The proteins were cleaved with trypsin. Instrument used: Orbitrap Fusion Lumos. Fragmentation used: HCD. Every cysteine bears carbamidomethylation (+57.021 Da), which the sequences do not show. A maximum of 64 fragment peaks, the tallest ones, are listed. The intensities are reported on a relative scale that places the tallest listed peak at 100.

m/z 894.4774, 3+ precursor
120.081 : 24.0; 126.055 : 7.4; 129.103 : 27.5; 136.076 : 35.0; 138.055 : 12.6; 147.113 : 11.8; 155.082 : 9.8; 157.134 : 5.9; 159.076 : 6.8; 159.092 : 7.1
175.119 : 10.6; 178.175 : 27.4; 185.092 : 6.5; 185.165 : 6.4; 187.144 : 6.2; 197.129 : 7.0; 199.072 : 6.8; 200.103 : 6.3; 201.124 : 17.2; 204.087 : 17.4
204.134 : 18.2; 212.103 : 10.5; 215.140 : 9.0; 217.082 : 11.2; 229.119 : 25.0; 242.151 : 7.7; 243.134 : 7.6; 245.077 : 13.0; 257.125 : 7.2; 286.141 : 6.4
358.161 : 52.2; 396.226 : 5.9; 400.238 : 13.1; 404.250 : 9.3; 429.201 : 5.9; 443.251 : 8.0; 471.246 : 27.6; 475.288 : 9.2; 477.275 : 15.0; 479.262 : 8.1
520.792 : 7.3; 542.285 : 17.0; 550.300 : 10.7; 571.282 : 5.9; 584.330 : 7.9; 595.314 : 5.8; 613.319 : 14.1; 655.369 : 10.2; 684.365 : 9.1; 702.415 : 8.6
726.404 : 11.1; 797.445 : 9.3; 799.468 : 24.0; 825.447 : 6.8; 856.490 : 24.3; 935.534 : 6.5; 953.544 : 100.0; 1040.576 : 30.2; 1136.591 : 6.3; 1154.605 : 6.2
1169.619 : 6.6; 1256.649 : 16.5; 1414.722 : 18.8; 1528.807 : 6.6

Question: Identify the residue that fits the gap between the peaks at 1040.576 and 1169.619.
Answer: The step is 129.043; glutamate (E) has residue mass 129.043 and matches it.

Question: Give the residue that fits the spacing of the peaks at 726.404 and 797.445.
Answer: For a gap of 71.041, the match is alanine (A), with residue mass 71.037.

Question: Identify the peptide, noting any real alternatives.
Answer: LDEILAAAQQTISASESPGPGGLASLGK (prob. 0.99)

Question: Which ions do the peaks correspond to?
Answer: 953.544 y11; 358.161 b3; 1040.576 y12; 471.246 b4; 129.103 y1-H2O; 229.119 b2; 856.490 y10; 799.468 y9; 1414.722 y16; 204.134 y2; 201.124 a2; 1256.649 y14; 477.275 y11^2; 400.238 y9^2; 245.077 int(DE); 147.113 y1; 217.082 int(SE); 726.404 b7; 212.103 int(GPG); 655.369 b6; 155.082 int(PG); 404.250 y4; 797.445 b8; 475.288 y5; 215.140 int(TI); 702.415 y8; 479.262 int(PGPGGL); 443.251 a4; 584.330 b5; 242.151 int(GLA); 243.134 int(EI); 520.792 y12^2; 257.125 int(QQ); 197.129 int(TI-H2O); 159.076 int(SA); 199.072 int(SE-H2O); 1169.619 y13; 935.534 y11-H2O; 185.092 int(SP); 200.103 int(AQ); 1136.591 b11-H2O; 1154.605 b11; 187.144 int(TI-CO); 396.226 int(PGGLA)

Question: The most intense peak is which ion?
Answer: You are looking at y11 at m/z 953.544, which corresponds to the last 11 residues (PGPGGLASLGK), charge 1+.